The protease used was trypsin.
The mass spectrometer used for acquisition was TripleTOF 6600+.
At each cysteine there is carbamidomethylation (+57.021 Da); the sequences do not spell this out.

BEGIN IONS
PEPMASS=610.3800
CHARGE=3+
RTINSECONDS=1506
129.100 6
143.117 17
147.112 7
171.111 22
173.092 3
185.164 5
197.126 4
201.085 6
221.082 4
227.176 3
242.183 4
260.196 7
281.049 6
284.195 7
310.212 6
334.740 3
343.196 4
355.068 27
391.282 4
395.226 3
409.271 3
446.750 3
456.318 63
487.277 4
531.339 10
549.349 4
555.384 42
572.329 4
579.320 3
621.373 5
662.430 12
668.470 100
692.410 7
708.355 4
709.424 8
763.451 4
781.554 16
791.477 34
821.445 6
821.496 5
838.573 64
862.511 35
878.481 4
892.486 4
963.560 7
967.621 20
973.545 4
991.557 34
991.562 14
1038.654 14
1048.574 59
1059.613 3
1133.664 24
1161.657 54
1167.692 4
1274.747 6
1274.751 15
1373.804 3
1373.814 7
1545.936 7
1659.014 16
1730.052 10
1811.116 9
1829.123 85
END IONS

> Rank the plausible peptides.
#1 VALKHLEAEGIIVPVLK, 0.99

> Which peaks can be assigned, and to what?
{"143.117": "a2", "147.112": "y1", "171.111": "b2", "173.092": "internal-EA-CO", "197.126": "internal-VP", "201.085": "internal-EA", "227.176": "internal-II", "260.196": "y2", "284.195": "b3", "310.212": "internal-IVP", "334.740": "y6^2+", "391.282": "y7^2+", "456.318": "y4", "487.277": "b9-H2O^2+", "531.339": "b5-H2O", "549.349": "b5", "555.384": "y5", "572.329": "b11-H2O^2+", "662.430": "b6", "668.470": "y6", "709.424": "y13^2+", "781.554": "y7", "791.477": "b7", "821.496": "y15-NH3^2+", "838.573": "y8", "862.511": "b8", "963.560": "a9", "967.621": "y9", "973.545": "b9-H2O", "991.557": "b9", "1038.654": "y10", "1048.574": "b10", "1133.664": "a11", "1161.657": "b11", "1167.692": "y11", "1274.747": "b12", "1373.814": "b13", "1545.936": "y14", "1659.014": "y15", "1730.052": "y16", "1829.123": "precursor"}

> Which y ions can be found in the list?
y1, y2, y4, y5, y6, y7, y8, y9, y10, y11, y13, y14, y15 and y16.

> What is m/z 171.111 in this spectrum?
You are looking at b2 at m/z 171.111, which corresponds to the first 2 residues (VA), charge 1+.